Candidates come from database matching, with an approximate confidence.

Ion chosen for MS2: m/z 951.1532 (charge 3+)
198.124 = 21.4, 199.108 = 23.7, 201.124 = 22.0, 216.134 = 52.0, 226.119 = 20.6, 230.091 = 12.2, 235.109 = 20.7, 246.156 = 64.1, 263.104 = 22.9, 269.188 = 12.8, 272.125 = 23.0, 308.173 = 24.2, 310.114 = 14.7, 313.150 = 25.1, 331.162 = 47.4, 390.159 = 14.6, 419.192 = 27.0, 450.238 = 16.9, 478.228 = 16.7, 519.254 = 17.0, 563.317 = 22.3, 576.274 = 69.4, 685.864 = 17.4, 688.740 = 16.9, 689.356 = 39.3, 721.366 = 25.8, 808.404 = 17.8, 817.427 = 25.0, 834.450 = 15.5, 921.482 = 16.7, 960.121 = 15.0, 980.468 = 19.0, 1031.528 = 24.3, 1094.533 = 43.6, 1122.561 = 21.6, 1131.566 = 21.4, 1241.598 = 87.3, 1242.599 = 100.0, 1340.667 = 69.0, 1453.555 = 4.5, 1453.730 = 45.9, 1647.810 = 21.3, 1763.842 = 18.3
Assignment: SKDFISLGLQDGHLVFNYQLGSGEAR - 99%
Chemical formula: C127H195N35O40; Error: +2.7 ppm; Share of listed intensity explained: 74%; Backbone bonds with an ion: 14 of 25
Interpreted peaks:
  198.124 b_2-H2O
  199.108 b_2-NH3
  201.124 internal-IS
  216.134 b_2
  235.109 internal-DF-CO
  246.156 y_2
  263.104 internal-DF
  308.173 internal-GHL
  310.114 internal-DGH
  313.150 b_3-H2O
  331.162 b_3
  450.238 a_4
  478.228 b_4
  519.254 y_5
  576.274 y_6
  689.356 y_7
  817.427 y_8
  980.468 y_9
  1094.533 y_10
  1122.561 y_21-NH3++
  1241.598 y_11
  1242.599 y_11 iso1
  1340.667 y_12
  1453.730 y_13
  1647.810 y_15

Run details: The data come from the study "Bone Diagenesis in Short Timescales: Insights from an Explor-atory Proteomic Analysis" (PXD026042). The analysed material came from Rattus rattus. Conditions of this sample: material: limb bone; extract: acid-insoluble guanidine hydrochloride extract. Cleaved with trypsin. The measurements were made on Q Exactive HF.